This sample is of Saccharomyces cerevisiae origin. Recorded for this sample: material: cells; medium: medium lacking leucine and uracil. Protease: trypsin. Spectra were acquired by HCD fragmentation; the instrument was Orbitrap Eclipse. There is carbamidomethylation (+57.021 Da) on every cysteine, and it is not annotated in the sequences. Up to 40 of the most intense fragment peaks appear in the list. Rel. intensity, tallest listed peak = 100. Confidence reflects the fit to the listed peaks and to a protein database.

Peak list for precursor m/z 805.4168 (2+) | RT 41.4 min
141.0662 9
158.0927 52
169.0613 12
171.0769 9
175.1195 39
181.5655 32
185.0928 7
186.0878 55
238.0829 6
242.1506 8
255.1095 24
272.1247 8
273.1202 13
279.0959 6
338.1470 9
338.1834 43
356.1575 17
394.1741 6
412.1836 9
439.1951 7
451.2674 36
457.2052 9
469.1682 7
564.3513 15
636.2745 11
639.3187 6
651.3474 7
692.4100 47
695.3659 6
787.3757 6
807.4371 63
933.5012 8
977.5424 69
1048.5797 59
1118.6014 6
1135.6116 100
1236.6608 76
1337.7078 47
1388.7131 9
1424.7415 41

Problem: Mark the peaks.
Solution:
m/z 1135.6116: y9
m/z 1236.6608: y10
m/z 977.5424: y7
m/z 807.4371: y6
m/z 1048.5797: y8
m/z 186.0878: b2
m/z 158.0927: a2
m/z 692.4100: y5
m/z 1337.7078: y11
m/z 338.1834: y2
m/z 1424.7415: y12
m/z 175.1195: y1
m/z 451.2674: y3
m/z 255.1095: b3-H2O
m/z 356.1575: b4-H2O
m/z 564.3513: y4
m/z 273.1202: b3
m/z 169.0613: b2-NH3
m/z 457.2052: b5-H2O
m/z 242.1506: int(AK[Acetyl])

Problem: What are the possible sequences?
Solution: NASTTSAK[Acetyl]DQIIYR
Certainty: 99%
Also possible: -

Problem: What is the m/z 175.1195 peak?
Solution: The ion observed at m/z 175.1195 is y1. It represents the last residue (R), charge 1+.